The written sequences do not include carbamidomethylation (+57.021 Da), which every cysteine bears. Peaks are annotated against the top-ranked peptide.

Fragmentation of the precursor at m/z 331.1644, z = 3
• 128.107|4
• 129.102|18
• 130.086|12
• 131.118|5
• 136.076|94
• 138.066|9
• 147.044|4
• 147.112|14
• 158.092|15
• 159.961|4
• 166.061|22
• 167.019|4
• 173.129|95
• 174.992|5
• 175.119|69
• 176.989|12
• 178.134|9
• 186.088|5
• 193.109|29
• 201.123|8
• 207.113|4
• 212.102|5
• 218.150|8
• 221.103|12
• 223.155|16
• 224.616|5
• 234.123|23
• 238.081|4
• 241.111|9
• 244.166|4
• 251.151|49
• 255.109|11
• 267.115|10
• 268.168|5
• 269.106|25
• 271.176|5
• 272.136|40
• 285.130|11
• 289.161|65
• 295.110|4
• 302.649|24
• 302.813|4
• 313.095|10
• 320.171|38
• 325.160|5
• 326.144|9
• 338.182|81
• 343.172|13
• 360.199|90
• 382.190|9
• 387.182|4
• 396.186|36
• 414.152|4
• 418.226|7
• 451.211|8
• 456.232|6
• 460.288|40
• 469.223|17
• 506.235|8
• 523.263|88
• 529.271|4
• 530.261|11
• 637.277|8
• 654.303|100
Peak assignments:
m/z 136.076: Y immonium
m/z 158.092: y1-NH3
m/z 173.129: a2
m/z 175.119: y1
m/z 186.088: AN internal
m/z 201.123: b2
m/z 223.155: LH-CO internal
m/z 241.111: HM-CO internal
m/z 251.151: LH internal
m/z 267.115: MY-CO internal
m/z 269.106: HM internal
m/z 272.136: y2-NH3
m/z 289.161: y2
m/z 295.110: MY internal
m/z 320.171: b3-H2O
m/z 325.160: prec-H2O+++
m/z 338.182: b3
m/z 343.172: y3-NH3
m/z 360.199: y3
m/z 382.190: LHM internal
m/z 396.186: y6++
m/z 451.211: b4-H2O
m/z 469.223: b4
m/z 506.235: y4-NH3
m/z 523.263: y4
m/z 637.277: y5-NH3
m/z 654.303: y5
Proposed peptide: SLHMYANR (prob. 0.99)
Chemical formula: C42H66N14O12S | Calculated mass: 990.4705 Da | Precursor mass error: +0.8 ppm | Matched intensity: 73% | Cleavages seen: 6 of 7 | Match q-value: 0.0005 | Neutral mass: 990.471 Da

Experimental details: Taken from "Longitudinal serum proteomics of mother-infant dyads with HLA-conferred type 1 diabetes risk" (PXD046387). The sample was sourced from Homo sapiens. Experimental condition: material: cord blood serum; clinical group: HLA-conferred type 1 diabetes risk; time: birth. Protease used: trypsin. Mass spectrometer: Q Exactive HF. Fragmentation method: HCD.